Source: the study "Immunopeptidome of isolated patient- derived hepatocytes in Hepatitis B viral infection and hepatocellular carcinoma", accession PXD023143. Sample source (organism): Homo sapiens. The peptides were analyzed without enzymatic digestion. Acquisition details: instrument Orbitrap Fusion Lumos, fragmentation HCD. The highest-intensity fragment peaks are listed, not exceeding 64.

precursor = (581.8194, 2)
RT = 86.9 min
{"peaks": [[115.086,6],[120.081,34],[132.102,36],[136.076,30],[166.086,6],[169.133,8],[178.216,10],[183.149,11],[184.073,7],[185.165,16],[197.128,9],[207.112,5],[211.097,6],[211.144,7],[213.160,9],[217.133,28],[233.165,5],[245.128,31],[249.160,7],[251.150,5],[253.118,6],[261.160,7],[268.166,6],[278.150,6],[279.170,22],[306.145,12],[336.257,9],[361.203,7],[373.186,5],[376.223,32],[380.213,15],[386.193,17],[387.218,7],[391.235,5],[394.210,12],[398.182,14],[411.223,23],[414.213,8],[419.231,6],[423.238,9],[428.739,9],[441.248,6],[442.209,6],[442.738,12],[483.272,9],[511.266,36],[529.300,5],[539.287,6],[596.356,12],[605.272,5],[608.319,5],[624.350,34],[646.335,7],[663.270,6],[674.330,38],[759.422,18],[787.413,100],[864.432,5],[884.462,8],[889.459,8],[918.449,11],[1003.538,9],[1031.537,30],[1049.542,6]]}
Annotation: 132.102 (y1), 279.170 (y2), 376.223 (y3), 539.287 (y4), 1049.542 (y8), 211.144 (b2), 511.266 (b4), 624.350 (b5), 787.413 (b6), 394.210 (b6^2+), 884.462 (b7), 442.738 (b7^2+), 1031.537 (b8), 261.160 (y2-18), 183.149 (a2), 483.272 (a4), 596.356 (a5), 759.422 (a6), 1003.538 (a8), 217.133 (PF-28 internal), 245.128 (PF internal), 251.150 (HI internal), 398.182 (PYH internal), 414.213 (YHI internal), 674.330 (PYHIY internal), 120.081 (imm(F)), 136.076 (imm(Y))
Top candidate: LPYHIYPFI (almost certain, 99%)
PTMs: none
Molecular formula: C61H83N11O12
Precursor error: +1.7 ppm
Bond coverage: 7 of 8
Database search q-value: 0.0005
Source protein: Lathosterol oxidase (SC5D, O75845)
Position in protein: 178-186
Species: Homo sapiens
Precursor neutral mass: 1161.624 Da